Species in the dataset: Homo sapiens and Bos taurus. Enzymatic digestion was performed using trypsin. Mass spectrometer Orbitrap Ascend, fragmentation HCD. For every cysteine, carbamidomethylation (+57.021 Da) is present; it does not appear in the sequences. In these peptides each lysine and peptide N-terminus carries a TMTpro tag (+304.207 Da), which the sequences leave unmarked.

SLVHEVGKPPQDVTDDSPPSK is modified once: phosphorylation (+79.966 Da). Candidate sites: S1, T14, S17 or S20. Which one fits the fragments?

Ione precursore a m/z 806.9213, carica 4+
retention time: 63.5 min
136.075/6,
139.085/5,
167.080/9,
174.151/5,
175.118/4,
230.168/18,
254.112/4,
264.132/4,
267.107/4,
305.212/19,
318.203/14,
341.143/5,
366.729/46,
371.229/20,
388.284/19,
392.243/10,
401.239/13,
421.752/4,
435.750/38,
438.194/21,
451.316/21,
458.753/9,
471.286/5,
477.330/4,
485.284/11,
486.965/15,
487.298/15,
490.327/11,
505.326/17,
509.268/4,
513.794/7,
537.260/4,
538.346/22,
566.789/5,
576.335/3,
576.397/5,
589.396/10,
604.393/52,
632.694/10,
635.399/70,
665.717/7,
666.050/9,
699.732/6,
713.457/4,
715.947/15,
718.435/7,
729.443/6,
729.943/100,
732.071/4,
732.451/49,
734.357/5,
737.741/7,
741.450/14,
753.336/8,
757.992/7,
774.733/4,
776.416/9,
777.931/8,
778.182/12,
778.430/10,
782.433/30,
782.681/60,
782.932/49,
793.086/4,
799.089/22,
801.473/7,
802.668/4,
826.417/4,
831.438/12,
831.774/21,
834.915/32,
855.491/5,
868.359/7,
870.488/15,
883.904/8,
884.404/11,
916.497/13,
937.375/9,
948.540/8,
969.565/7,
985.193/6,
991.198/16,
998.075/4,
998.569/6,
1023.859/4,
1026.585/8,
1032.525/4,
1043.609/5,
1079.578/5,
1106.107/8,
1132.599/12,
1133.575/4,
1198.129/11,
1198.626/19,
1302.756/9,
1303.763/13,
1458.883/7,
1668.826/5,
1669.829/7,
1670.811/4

Judged by b15+++ at 737.741 and b15++ at 1106.107, the fit is to S17 and not to T14. The ion evidence from y4++ at 366.729, y3+ at 635.399 and y4+ at 732.451 matches a modified S17 and not a modification on S20. What is seen for b5++ at 435.750, b3+ at 604.393 and b8++ at 729.943 fits S17 and does not fit S1. Answer: S17 (SLVHEVGKPPQDVTDDS[Phospho]PPSK).

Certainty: near certain, 99%
Fragment assignments: y1+ = 451.316; y2+ = 538.346; y3+ = 635.399; y3++ = 318.203; y4+ = 732.451; y4++ = 366.729; y13++ = 883.904; b1+ = 392.243; b2+ = 505.326; b3+ = 604.393; b4+ = 741.450; b4++ = 371.229; b5+ = 870.488; b5++ = 435.750; b6+ = 969.565; b6++ = 485.284; b7+ = 1026.585; b7++ = 513.794; b8+ = 1458.883; b8++ = 729.943; b8+++ = 486.965; b12++ = 948.540; b12+++ = 632.694; b13++ = 998.075; b13+++ = 665.717; b15++ = 1106.107; b15+++ = 737.741; y5-H3PO4+ = 801.473; y5-H3PO4++ = 401.239; y6-H3PO4+ = 916.497; y6-H3PO4++ = 458.753; y8-H3PO4++ = 566.789; y13-H3PO4+ = 1668.826; y13-H3PO4++ = 834.915; y15-H3PO4++ = 1079.578; b17-H3PO4++ = 1198.129; a2+ = 477.330; a3+ = 576.397; a4+ = 713.457; precursor-H3PO4++++ = 782.433; precursor-NH3++++ = 802.668; internal HE = 267.107; internal PQD = 341.143; internal PPQD = 438.194; internal GK = 490.327; internal PPQDV = 537.260; internal VGK = 589.396; internal EVGK = 718.435; tag ion = 305.212; b8+++ 13C = 487.298; b13+++ 13C = 666.050; precursor-H3PO4++++ 13C = 782.681; precursor-H3PO4++++ 13C2 = 782.932; y13++ 13C = 884.404; b13++ 13C = 998.569; b17-H3PO4++ 13C = 1198.626; y13-H3PO4+ 13C = 1669.829